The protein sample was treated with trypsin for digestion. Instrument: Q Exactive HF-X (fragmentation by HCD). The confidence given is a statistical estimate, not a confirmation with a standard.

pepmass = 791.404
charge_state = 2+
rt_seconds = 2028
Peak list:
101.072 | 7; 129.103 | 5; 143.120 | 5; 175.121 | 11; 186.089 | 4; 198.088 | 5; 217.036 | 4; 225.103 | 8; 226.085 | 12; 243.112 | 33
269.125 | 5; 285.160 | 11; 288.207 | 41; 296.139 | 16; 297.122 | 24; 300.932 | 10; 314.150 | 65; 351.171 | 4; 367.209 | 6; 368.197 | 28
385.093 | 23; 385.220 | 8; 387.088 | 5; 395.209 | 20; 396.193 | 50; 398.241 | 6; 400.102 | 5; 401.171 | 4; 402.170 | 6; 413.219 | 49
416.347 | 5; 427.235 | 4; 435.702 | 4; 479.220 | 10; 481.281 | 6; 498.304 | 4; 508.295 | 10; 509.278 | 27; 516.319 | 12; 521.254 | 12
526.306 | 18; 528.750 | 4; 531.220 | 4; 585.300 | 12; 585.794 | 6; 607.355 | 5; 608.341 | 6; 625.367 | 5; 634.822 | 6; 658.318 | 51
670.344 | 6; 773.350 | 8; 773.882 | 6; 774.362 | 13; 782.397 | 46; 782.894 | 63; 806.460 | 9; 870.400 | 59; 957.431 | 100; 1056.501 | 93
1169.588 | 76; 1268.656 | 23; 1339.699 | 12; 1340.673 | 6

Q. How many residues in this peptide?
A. Length: 15 residues.

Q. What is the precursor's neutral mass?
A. Applying (m/z − 1.00728) × 2 yields 1580.793 Da.

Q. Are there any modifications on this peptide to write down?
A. The answer is no.

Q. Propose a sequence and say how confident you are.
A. QNAVIVSPDHGGMTR
Probability: 99%
Runners-up: none in contention

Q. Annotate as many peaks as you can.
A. a(1) = 101.072 | y(1) = 175.121 | int. NA = 186.089 | b(2)-H2O = 225.103 | b(2)-NH3 = 226.085 | b(2) = 243.112 | int. NAV = 285.160 | b(3)-H2O = 296.139 | b(3)-NH3 = 297.122 | b(3) = 314.150 | b(4)-H2O = 395.209 | b(4)-NH3 = 396.193 | int. NAVI = 398.241 | b(4) = 413.219 | y(8)++ = 435.702 | y(9)++ = 479.220 | b(5)-H2O = 508.295 | b(5)-NH3 = 509.278 | y(5) = 521.254 | b(5) = 526.306 | y(10)++ = 528.750 | y(11)++ = 585.300 | b(6)-NH3 = 608.341 | b(6) = 625.367 | y(6) = 658.318 | y(13)++ = 670.344 | y(7) = 773.350 | precursor-H2O++ = 782.397 | precursor-NH3++ = 782.894 | y(8) = 870.400 | y(9) = 957.431 | y(10) = 1056.501 | y(11) = 1169.588 | y(12) = 1268.656 | y(13) = 1339.699